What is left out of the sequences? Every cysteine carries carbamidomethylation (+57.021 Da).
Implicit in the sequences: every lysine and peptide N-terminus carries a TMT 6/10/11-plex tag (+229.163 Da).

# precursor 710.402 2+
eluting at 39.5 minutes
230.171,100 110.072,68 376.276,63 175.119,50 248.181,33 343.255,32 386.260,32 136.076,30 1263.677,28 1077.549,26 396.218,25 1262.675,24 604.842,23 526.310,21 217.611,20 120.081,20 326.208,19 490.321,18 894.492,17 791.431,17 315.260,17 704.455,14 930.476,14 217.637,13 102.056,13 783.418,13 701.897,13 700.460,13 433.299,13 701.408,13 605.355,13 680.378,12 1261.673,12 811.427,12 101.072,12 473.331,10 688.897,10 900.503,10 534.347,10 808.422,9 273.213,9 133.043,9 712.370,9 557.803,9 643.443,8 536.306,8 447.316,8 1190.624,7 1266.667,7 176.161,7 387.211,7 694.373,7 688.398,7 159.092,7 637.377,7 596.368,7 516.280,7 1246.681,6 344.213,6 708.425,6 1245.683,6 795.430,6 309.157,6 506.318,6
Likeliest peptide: LFFAGEHTIR 0.99
Molecular formula: C64[13C]4H103N16[15N]O16 | Monoisotopic mass: 1418.7873 Da | Share of listed intensity explained: 43% | Source protein: Lysine-specific histone demethylase (Kdm1a, A0ABK0LI04) | Location: 796-805 | Organism: Rattus norvegicus | Observed mass: 1418.789 Da | Order taken from the database: G5-E6, T8-I9
Fragment ions: {"230.17": "tag ion", "110.07": "Imm-H", "175.12": "y1", "343.26": "b1", "1077.55": "y9", "526.31": "y4", "120.08": "Imm-F", "490.32": "b2", "894.49": "b6", "315.26": "a1", "930.48": "y8", "102.06": "Imm-E", "783.42": "y7", "701.90": "precursor-NH3²⁺", "712.37": "y6", "557.80": "b8-H2O²⁺", "694.37": "y6-H2O", "516.28": "b7²⁺", "1246.68": "b9 M+1", "708.43": "b4", "1245.68": "b9"}

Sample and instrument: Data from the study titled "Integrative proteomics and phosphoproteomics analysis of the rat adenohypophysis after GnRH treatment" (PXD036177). The biological source of the sample is Rattus norvegicus. Conditions of this sample: material: adenohypophysis; multiplexed conditions: negative control and GnRH (gonadorelin) treated. The peptides result from digestion with trypsin. Which instrument and fragmentation? Q Exactive HF and HCD.